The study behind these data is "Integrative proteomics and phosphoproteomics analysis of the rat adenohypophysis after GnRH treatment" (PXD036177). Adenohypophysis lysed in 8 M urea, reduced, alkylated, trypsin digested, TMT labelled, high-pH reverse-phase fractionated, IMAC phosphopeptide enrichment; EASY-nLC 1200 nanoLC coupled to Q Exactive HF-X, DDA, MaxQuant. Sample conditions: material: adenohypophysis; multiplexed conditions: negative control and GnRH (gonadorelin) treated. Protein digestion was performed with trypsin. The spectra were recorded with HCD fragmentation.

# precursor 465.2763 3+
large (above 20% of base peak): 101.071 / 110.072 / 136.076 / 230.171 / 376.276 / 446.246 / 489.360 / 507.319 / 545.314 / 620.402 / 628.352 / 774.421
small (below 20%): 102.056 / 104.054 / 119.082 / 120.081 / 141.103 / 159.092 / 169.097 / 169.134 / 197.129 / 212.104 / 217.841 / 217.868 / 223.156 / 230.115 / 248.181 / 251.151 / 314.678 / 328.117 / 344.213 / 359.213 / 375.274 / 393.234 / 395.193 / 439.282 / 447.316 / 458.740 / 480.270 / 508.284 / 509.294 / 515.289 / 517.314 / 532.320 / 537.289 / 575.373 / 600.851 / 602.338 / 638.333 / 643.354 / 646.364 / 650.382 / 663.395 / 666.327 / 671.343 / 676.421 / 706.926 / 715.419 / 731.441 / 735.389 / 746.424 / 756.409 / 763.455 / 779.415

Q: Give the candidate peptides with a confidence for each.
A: [TMT6plex]-ESVTQIMK[TMT6plex], firm

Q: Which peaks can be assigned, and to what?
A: 101.071 Q immonium; 102.056 E immonium; 104.054 M immonium; 212.104 int. TQ-H2O; 230.115 int. TQ; 230.171 cleaved tag; 359.213 b1; 376.276 y1; 446.246 b2; 507.319 y2; 517.314 a3; 545.314 b3; 620.402 y3; 628.352 b4-H2O; 646.364 b4; 746.424 a5; 756.409 b5-H2O; 774.421 b5

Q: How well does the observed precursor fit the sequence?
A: m/z (calc) = 465.2757; error = +1.3 ppm.

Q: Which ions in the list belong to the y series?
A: y1, y2 and y3.